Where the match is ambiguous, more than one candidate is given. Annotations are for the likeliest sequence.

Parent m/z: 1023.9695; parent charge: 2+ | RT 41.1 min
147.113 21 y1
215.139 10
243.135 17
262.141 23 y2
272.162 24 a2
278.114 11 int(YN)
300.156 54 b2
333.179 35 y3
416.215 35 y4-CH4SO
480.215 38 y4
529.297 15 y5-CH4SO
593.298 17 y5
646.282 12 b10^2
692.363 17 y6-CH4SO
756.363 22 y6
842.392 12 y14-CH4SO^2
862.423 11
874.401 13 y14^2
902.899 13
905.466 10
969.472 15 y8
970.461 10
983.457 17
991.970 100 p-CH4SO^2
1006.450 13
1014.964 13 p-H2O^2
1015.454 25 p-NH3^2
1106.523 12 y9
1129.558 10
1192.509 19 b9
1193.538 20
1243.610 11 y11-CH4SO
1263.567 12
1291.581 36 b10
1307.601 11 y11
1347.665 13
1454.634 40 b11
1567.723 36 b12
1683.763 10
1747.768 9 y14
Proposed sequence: [Carbamidomethyl]-LEYNYNSHNVYIM[Oxidation]ADK
Assignment confidence: toss-up
Alternatives: LE[Carbamidomethyl]YNYNSHNVYIM[Oxidation]ADK (long shot)
Measured neutral mass: 2045.924 Da

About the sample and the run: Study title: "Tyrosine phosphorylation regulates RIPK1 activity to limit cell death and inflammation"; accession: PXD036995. Origin (species): Homo sapiens. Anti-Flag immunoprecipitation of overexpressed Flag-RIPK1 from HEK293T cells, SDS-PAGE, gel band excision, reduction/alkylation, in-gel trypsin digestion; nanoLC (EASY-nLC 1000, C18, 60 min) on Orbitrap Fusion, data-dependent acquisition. Recorded for this sample: strain: HEK293T; material: cells; genotype: overexpression of Flag-tagged human RIPK1; treatment: anti-Flag pull-down of Flag-RIPK1; extract: anti-Flag immunoprecipitate, in-gel tryptic digest. The digest was prepared with trypsin. Spectra were recorded on Orbitrap Fusion using HCD fragmentation.